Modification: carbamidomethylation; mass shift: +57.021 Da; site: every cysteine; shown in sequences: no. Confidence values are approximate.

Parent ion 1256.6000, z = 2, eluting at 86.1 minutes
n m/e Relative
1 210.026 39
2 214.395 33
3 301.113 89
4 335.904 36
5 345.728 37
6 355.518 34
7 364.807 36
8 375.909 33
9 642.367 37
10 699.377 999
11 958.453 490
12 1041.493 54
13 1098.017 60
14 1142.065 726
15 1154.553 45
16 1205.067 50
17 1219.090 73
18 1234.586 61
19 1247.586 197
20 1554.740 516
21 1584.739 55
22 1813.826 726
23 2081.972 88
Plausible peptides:
1) GGDAIPASSRETLPSDSGDGPARLEG 90%
Chemical formula: C102H166N32O42
Theoretical neutral mass: 2511.1837 Da
Precursor mass error: +0.7 ppm
Share of listed intensity explained: 90%
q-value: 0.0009
From protein: Uncharacterized protein (C3747_113g97, A0A2V2WEB9)
Position in protein: 225-250
Measured neutral mass: 2511.185 Da
Order not fixed by the main ion series: G1-D3, I5-E11, T12-D16, S17-D19, G20-R23
Assigned peaks: {"b4": 301.11, "y7": 699.38, "y10": 958.45, "b11": 1041.49, "b23++": 1098.02, "y23++": 1142.07, "b24++": 1154.55, "b25++": 1219.09, "precursor-H2O++": 1247.59, "b16": 1554.74, "b19": 1813.83, "y21-NH3": 2081.97}

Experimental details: Organisms in this study: Leishmania tarentolae and Trypanosoma cruzi cruzi. The digest was prepared with trypsin. Instrument = Q Exactive.